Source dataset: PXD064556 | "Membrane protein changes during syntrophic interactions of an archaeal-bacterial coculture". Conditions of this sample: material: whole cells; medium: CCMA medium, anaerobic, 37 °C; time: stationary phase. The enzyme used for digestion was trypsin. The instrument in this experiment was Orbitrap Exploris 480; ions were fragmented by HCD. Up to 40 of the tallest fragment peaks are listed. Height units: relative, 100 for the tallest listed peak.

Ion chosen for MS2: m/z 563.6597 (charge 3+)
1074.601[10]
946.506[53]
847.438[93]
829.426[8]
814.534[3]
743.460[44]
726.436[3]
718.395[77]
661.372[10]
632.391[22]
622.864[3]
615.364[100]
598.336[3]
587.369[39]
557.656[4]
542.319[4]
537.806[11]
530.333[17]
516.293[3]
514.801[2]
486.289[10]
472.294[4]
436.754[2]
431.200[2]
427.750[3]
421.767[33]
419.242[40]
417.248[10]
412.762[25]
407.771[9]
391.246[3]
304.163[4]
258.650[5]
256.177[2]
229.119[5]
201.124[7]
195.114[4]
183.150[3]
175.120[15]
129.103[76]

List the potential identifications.
RVYPVKVEGMLIER
ID confidence: 0.99
Alternative assignments: n/a

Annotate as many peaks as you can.
175.120 -> y1, 304.163 -> y2, 417.248 -> y3, 530.333 -> y4, 661.372 -> y5, 718.395 -> y6, 847.438 -> y7, 946.506 -> y8, 1074.601 -> y9, 537.806 -> y9(2+), 256.177 -> b2, 419.242 -> b3, 516.293 -> b4, 258.650 -> b4(2+), 615.364 -> b5, 743.460 -> b6, 421.767 -> b7(2+), 486.289 -> b8(2+), 514.801 -> b9(2+), 829.426 -> y7-H2O, 598.336 -> b5-NH3, 726.436 -> b6-NH3, 412.762 -> b7-H2O(2+), 391.246 -> a3, 587.369 -> a5, 557.656 -> parent-H2O(3+), 201.124 -> int. VE-CO, 229.119 -> int. VE, 431.200 -> int. EGML

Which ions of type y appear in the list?
y1, y2, y3, y4, y5, y6, y7, y8 and y9.

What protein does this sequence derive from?
AMP phosphorylase (MMP0327, Q6M0E4, Methanococcus maripaludis), residues 488 to 501.

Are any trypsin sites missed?
2, located after R1 and K6.

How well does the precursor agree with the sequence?
Calculated m/z 563.6554 implies an error of +7.6 ppm.